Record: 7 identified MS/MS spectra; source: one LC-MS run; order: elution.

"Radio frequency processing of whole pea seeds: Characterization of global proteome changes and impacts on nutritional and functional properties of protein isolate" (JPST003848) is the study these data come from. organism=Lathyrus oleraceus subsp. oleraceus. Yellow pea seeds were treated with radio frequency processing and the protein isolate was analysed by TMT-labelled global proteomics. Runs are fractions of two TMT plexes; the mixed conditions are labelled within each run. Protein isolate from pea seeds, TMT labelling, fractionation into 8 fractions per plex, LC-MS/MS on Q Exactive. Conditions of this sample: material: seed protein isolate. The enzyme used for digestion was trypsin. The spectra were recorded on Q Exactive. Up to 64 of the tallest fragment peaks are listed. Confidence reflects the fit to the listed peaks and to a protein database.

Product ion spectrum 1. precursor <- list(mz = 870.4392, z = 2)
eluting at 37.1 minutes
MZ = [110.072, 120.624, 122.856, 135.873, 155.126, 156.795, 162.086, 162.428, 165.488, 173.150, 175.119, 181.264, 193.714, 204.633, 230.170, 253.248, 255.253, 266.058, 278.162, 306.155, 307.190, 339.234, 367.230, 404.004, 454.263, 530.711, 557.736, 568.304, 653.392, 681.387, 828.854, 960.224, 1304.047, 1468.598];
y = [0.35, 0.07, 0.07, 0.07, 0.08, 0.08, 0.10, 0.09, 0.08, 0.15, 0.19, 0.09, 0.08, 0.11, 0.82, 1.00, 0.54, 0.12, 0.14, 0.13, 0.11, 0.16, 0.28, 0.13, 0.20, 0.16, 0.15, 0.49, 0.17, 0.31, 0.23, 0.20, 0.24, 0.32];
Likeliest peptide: [+229.1629]-HSNIPAHVSPC[+45.9877]FR, 90%
Measured neutral mass: 1738.864 Da
Explained peaks: {"110.072": "Imm-H", "175.119": "y1", "230.170": "tag ion", "306.155": "int PAH", "339.234": "a1", "367.230": "b1", "454.263": "b2", "568.304": "b3", "653.392": "a4", "681.387": "b4"}

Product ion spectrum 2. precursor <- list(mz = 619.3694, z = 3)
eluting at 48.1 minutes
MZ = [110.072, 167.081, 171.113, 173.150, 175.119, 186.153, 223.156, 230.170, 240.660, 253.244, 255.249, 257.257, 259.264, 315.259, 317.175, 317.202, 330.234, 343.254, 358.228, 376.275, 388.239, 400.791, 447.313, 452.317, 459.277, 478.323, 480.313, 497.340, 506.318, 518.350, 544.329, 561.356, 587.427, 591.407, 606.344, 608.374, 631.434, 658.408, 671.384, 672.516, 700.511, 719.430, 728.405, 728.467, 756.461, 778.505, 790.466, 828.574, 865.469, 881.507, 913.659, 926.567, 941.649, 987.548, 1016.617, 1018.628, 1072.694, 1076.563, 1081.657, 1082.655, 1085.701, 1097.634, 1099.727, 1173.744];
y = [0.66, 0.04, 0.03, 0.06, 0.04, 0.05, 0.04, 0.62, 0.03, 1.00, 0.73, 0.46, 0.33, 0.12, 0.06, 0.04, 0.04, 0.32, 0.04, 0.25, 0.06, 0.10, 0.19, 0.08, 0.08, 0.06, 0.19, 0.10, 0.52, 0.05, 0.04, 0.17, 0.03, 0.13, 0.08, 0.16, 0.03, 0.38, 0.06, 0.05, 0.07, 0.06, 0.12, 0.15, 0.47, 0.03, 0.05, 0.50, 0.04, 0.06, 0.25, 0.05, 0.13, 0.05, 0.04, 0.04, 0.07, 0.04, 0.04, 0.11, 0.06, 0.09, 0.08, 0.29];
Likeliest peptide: [TMT6plex]-LYLHIGGNTPNAK[TMT6plex], 90%
Mods: a TMT 6/10/11-plex tag on the N-terminus and a TMT 6/10/11-plex tag on K13; Precursor mass error: +7.6 ppm; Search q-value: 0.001; Measured neutral mass: 1855.086 Da
Explained peaks: {"110.072": "Imm-H", "230.170": "tag ion", "315.259": "a1", "343.254": "b1", "376.275": "y1", "447.313": "y2", "478.323": "a2", "506.318": "b2", "544.329": "y3-NH3", "561.356": "y3", "591.407": "a3", "658.408": "y4", "728.467": "a4", "756.461": "b4", "926.567": "b6", "987.548": "y8", "1097.634": "b8"}

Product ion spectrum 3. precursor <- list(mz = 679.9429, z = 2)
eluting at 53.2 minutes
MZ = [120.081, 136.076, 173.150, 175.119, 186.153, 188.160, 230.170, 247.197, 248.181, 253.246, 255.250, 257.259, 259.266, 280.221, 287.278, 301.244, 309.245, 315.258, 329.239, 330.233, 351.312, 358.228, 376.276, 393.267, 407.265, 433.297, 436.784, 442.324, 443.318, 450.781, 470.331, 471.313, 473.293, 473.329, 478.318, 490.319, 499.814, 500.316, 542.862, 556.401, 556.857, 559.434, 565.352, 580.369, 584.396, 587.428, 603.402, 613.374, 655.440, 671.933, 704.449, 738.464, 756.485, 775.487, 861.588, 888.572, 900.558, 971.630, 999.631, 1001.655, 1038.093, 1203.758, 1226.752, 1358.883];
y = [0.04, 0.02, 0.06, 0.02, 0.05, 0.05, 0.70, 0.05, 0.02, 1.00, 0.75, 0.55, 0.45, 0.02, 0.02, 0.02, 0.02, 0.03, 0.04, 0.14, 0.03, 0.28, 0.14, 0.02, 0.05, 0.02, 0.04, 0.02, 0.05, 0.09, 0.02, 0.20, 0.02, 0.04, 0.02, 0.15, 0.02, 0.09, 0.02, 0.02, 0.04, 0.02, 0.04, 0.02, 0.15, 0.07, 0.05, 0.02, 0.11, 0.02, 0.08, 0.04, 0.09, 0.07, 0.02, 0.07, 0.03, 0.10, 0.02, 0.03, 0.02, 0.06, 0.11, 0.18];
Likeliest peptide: [TMT6plex]-QLLATINK[TMT6plex], 99%
Mods: a TMT 6/10/11-plex tag on the N-terminus and a TMT 6/10/11-plex tag on K8; Precursor mass error: +1.0 ppm; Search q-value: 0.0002; Measured neutral mass: 1357.871 Da
Explained peaks: {"230.170": "tag ion", "330.233": "a1", "358.228": "b1", "376.276": "y1", "443.318": "a2", "471.313": "b2", "473.293": "y2-NH3", "490.319": "y2", "556.401": "a3", "584.396": "b3", "603.402": "y3", "655.440": "b4", "704.449": "y4", "738.464": "b5-H2O", "756.485": "b5", "775.487": "y5", "888.572": "y6", "1001.655": "y7", "1358.883": "precursor"}

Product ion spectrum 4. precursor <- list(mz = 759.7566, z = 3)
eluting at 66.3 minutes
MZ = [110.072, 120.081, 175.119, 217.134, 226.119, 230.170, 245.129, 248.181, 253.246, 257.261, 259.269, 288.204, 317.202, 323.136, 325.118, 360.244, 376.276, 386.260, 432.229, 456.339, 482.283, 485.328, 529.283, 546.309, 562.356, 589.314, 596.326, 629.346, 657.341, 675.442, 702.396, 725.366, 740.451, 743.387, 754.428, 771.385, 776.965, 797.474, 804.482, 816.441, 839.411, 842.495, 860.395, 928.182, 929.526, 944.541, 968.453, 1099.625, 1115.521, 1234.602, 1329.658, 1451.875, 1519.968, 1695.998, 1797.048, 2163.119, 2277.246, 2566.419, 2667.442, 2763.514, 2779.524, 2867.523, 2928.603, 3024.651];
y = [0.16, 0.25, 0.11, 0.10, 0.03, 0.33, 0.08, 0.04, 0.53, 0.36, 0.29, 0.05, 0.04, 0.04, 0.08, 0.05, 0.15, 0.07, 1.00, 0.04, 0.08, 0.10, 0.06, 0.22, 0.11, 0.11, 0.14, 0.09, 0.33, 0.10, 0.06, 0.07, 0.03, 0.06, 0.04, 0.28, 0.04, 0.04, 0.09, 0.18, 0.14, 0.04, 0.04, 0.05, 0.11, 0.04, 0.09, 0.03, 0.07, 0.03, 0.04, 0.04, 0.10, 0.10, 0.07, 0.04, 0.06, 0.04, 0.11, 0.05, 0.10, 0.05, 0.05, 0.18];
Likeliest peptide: [TMT6plex]-GVVPASGFSFSAHEIWK[TMT6plex], 99%
Mods: a TMT 6/10/11-plex tag on the N-terminus and a TMT 6/10/11-plex tag on K17; Precursor mass error: +5.3 ppm; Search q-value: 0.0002; Measured neutral mass: 2276.248 Da
Explained peaks: {"110.072": "Imm-H", "120.081": "Imm-F", "230.170": "tag ion", "376.276": "y1", "386.260": "b2", "485.328": "b3", "562.356": "y2", "675.442": "y3", "740.451": "b6", "797.474": "b7", "804.482": "y4", "944.541": "b8", "2277.246": "precursor"}
Likely interfering peptide: [TMT6plex]-SDPQNPFIFK[TMT6plex]SNK[TMT6plex]FQTLFENENGHIR (5+, m/z 759.81): y1 175.119, y2 288.204, b2 432.229, y4 482.283, b3 529.283, y5 596.326, b4 657.341, y6 725.366, b5 771.385, y7 839.411, y8 968.453, y9 1115.521, y11 1329.658, y16 2163.119, y18 2667.442, y21 3024.651

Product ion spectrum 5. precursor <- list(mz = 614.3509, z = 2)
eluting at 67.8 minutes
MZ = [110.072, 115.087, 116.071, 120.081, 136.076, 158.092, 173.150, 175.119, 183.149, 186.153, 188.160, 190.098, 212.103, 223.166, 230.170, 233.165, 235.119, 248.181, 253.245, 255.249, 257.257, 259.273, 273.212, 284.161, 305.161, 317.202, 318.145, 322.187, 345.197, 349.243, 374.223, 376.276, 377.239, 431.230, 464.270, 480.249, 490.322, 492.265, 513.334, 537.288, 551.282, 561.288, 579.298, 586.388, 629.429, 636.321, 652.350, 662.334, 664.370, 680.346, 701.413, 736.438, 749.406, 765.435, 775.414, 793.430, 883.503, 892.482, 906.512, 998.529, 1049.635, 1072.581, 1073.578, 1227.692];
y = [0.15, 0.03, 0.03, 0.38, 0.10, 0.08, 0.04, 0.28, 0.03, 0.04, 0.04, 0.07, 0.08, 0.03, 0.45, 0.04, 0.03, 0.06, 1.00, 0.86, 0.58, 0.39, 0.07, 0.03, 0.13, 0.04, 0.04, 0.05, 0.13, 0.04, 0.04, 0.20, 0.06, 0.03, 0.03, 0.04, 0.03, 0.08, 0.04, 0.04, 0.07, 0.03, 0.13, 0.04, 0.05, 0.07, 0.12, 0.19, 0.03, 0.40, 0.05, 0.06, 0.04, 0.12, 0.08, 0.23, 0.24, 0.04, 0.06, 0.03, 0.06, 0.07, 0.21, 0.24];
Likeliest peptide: [TMT6plex]-DFSTLIFR, 99%
Mods: a TMT 6/10/11-plex tag on the N-terminus; Precursor mass error: +0.8 ppm; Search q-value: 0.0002; Measured neutral mass: 1226.687 Da
Explained peaks: {"120.081": "Imm-F", "158.092": "y1-NH3", "175.119": "y1", "230.170": "tag ion", "305.161": "y2-NH3", "317.202": "a1", "322.187": "y2", "345.197": "b1", "464.270": "a2", "492.265": "b2", "561.288": "b3-H2O", "579.298": "b3", "652.350": "a4", "662.334": "b4-H2O", "680.346": "b4", "736.438": "y6", "765.435": "a5", "775.414": "b5-H2O", "793.430": "b5", "883.503": "y7", "906.512": "b6", "1227.692": "precursor"}

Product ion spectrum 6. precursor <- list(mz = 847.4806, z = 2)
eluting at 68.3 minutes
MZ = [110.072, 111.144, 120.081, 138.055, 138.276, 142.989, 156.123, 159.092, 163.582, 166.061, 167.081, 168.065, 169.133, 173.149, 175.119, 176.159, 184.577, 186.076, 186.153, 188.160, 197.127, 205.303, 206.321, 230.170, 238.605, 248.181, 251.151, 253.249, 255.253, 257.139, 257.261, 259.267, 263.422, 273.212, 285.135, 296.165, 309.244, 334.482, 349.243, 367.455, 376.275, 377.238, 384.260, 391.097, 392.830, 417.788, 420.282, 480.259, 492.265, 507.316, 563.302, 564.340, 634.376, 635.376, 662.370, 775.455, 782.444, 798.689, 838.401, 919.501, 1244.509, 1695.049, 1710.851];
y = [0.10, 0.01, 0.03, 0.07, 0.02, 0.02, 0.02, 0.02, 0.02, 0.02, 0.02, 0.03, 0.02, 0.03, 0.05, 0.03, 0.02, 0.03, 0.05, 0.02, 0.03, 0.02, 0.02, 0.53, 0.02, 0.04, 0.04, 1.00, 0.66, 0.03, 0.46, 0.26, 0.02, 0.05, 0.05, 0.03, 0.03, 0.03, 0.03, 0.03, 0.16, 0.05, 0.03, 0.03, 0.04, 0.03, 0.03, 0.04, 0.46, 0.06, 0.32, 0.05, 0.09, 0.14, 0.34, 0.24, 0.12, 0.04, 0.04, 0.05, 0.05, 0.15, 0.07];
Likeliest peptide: [TMT6plex]-FDAVIHFAGMK[TMT6plex], 99%
Mods: a TMT 6/10/11-plex tag on the N-terminus and a TMT 6/10/11-plex tag on K11; Precursor mass error: +2.3 ppm; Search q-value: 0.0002; Measured neutral mass: 1692.947 Da
Explained peaks: {"110.072": "Imm-H", "120.081": "Imm-F", "230.170": "tag ion", "349.243": "a1", "376.275": "y1", "377.238": "b1", "492.265": "b2", "507.316": "y2", "563.302": "b3", "564.340": "y3", "634.376": "a4", "635.376": "y4", "662.370": "b4", "775.455": "b5", "782.444": "y5", "919.501": "y6"}

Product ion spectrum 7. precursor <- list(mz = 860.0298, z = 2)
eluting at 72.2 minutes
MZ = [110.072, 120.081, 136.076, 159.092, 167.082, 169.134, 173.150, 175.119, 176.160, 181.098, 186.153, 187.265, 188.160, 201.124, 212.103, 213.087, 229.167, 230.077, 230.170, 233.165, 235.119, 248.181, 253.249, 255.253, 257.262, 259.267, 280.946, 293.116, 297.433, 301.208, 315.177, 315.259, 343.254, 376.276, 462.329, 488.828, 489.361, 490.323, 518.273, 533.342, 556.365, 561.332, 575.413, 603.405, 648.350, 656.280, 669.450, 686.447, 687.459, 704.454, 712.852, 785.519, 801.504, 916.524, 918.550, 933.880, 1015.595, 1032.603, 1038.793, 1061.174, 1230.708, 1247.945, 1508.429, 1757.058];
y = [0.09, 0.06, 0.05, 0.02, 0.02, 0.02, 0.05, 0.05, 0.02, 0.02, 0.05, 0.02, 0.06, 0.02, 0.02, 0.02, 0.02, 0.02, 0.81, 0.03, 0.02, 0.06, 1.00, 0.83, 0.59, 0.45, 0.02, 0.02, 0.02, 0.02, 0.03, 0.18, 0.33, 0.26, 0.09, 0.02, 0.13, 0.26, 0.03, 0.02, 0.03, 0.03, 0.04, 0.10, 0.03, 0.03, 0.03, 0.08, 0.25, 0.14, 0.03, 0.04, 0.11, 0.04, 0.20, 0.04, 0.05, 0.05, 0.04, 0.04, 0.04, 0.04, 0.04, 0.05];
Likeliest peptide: [TMT6plex]-LFLTVDNPTLK[TMT6plex], 99%
Mods: a TMT 6/10/11-plex tag on the N-terminus and a TMT 6/10/11-plex tag on K11; Precursor mass error: +3.9 ppm; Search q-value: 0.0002; Measured neutral mass: 1718.045 Da
Explained peaks: {"120.081": "Imm-F", "230.170": "tag ion", "315.259": "a1", "343.254": "b1", "376.276": "y1", "462.329": "a2", "489.361": "y2", "490.323": "b2", "575.413": "a3", "603.405": "b3", "669.450": "y4-H2O", "686.447": "b4-H2O", "687.459": "y4", "704.454": "b4", "785.519": "b5-H2O", "801.504": "y5", "916.524": "y6", "918.550": "b6", "1015.595": "y7", "1032.603": "b7"}